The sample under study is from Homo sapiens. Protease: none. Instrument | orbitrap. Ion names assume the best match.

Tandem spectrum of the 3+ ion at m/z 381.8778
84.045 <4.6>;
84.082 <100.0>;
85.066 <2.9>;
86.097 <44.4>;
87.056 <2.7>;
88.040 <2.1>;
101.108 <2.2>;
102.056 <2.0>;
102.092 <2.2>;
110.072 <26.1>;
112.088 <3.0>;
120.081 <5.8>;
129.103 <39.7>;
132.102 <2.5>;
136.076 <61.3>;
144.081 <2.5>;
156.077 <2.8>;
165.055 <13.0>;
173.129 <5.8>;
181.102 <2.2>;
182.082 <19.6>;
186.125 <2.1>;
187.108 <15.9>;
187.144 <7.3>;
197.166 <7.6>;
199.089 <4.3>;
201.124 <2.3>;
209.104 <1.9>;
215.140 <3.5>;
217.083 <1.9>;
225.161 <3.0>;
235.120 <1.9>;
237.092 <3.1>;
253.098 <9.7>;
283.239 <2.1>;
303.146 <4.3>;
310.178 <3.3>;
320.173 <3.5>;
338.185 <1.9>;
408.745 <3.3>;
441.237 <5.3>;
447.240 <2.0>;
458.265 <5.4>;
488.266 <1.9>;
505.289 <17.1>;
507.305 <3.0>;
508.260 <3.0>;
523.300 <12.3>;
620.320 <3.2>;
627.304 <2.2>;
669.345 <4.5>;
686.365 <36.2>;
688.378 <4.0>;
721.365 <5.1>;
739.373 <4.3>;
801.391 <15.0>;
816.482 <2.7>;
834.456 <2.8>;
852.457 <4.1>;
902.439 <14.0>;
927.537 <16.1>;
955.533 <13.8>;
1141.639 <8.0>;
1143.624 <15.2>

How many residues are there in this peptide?
Residue count: 9.

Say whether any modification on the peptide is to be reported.
Nope.

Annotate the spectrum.
  182.08 y_1 +Y
  310.18 y_2 +K
  523.30 y_4 +RG
  686.37 y_5 +Y
  801.39 y_6 +D
  902.44 y_7 +T
  458.27 b_4
  834.46 b_7 +YRG
  505.29 y_4-H2O
  225.16 b_2-NH3
  441.24 b_4-NH3
  101.11 a_1
  1143.62 prec
  84.08 imm. K-NH3
  86.10 imm. L/I
  88.04 imm. D
  112.09 imm. R-NH3
  136.08 imm. Y

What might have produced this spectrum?
KLTDYRGKY, probability 99%

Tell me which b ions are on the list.
b4 and b7.